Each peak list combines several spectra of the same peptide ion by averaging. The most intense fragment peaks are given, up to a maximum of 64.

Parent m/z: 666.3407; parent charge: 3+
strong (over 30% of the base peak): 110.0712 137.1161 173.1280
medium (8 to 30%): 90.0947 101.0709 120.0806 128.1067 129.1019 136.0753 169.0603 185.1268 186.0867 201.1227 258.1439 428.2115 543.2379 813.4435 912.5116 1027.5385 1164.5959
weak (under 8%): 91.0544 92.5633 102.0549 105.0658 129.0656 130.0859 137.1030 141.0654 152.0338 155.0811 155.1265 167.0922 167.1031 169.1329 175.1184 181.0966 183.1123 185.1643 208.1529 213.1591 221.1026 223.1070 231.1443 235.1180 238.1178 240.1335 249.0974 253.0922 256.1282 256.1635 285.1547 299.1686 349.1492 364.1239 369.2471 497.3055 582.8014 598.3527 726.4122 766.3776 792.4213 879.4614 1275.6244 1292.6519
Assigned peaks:
185.1268: y1+
256.1635: y2+
369.2471: y3+
497.3055: y4+
598.3527: y5+
726.4122: y6+
813.4435: y7+
912.5116: y8+
1027.5385: y9+
1164.5959: y10+
582.8014: y10++
1292.6519: y11+
201.1227: b2+
258.1439: b3+
1275.6244: y11-NH3+
183.1123: b2-H2O+
240.1335: b3-H2O+
173.1280: a2+
186.0867: internal-GQ
253.0922: internal-HD
285.1547: internal-VGQ
349.1492: internal-GQY
101.0709: imm. Q
110.0712: imm. H
136.0753: imm. Y
Peptide matches:
#1 SIGVGQYQHDVSQTQLAR[Label:13C(6)15N(4)]	very strong, 99%
PTMs: a heavy SILAC label on R18
Calculated monoisotopic mass: 1996.0002 Da
Intensity explained: 59%
Bond coverage: 13 of 17
Source protein: Protein YhgF (yhgF, P46837)

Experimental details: Sample species: Escherichia coli. These are HCD spectra.